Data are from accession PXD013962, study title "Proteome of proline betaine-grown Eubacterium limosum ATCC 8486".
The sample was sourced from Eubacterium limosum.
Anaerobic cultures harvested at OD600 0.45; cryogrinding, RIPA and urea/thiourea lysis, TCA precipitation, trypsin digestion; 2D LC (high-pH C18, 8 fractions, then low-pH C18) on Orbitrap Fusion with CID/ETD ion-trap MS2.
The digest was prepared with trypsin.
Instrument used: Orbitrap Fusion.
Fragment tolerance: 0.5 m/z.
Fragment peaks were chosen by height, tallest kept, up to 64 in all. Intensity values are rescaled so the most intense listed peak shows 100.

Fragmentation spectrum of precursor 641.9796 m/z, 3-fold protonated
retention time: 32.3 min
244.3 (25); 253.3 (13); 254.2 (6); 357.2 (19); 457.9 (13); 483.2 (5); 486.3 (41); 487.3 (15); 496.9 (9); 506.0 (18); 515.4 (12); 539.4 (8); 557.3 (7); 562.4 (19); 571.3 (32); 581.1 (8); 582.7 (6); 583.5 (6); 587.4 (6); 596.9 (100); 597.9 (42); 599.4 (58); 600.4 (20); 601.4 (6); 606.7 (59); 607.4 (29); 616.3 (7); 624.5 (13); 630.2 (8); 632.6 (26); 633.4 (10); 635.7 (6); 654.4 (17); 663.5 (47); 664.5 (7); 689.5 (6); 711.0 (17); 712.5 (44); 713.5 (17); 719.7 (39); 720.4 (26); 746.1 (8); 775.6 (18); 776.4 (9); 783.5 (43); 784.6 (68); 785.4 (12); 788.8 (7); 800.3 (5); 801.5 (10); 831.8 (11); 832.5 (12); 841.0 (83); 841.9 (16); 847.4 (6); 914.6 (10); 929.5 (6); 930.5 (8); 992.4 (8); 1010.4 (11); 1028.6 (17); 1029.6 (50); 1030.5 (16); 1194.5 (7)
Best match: ESKEDEEYMAILEIPK
Confidence: 0.99
Close rivals: -
Mods: none
Formula: C84H134N18O31S
Monoisotopic mass: 1922.9183 Da
Precursor mass error: -0.7 ppm
Share of listed intensity explained: 59%
Cleavages seen: 8 of 15
Organism: Eubacterium limosum
Precursor neutral mass: 1922.917 Da
Residues whose order the peaks leave open: E1-E7, P15-K16
Fragment annotation:
| m/z | ion |
|---|---|
| 244.3 | y2 |
| 357.2 | y3 |
| 486.3 | y4 |
| 599.4 | y5 |
| 712.5 | y6 |
| 783.5 | y7 |
| 914.6 | y8 |
| 457.9 | y8^2 |
| 539.4 | y9^2 |
| 847.4 | b7 |
| 1010.4 | b8 |
| 506.0 | b8^2 |
| 571.3 | b9^2 |
| 606.7 | b10^2 |
| 663.5 | b11^2 |
| 719.7 | b12^2 |
| 784.6 | b13^2 |
| 841.0 | b14^2 |
| 992.4 | b8-H2O |
| 496.9 | b8-H2O^2 |
| 562.4 | b9-H2O^2 |
| 1194.5 | b10-H2O |
| 654.4 | b11-H2O^2 |
| 711.0 | b12-H2O^2 |
| 775.6 | b13-H2O^2 |
| 487.3 | y4 M+1 |
| 600.4 | y5 M+1 |
| 713.5 | y6 M+1 |